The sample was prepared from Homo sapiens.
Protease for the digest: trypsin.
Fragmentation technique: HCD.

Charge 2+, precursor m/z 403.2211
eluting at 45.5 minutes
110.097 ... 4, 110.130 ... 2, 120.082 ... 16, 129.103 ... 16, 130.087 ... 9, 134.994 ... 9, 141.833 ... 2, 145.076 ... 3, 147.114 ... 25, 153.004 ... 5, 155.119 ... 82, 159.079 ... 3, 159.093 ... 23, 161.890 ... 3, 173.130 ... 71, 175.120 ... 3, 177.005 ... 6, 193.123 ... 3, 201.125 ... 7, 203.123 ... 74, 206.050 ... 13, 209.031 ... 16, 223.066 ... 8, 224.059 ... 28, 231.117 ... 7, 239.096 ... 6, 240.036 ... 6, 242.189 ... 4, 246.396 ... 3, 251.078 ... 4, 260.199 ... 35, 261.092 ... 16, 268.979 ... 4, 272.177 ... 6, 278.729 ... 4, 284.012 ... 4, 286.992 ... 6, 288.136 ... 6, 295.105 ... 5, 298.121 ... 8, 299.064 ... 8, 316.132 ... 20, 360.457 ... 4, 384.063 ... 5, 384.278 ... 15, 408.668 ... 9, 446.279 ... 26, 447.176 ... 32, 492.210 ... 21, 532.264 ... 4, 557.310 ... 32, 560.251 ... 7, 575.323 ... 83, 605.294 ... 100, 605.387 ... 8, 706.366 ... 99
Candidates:
1. VMEWLK: almost certain, 99%
PTMs: none
Chemical formula: C38H60N8O9S
Calculated monoisotopic mass: 804.4204 Da
Share of listed intensity explained: 50%
Backbone bonds with an ion: 5 of 5
Protein's organism: Homo sapiens
Precursor neutral mass: 804.428 Da
Order not shown by the fragments: none
Peak annotations:
- y5+, 706.366
- y4+, 575.323
- a2+, 203.123
- y2+, 260.199
- y4-H2O+, 557.310
- MEW internal, 447.176
- y3+, 446.279
- y1+, 147.114
- immonium W, 159.093
- EW internal, 316.132
- ME internal, 261.092
- y1-H2O+, 129.103
- y1-NH3+, 130.087
- EW-H2O internal, 298.121
- b2+, 231.117
- EW-CO internal, 288.136
- y2-H2O+, 242.189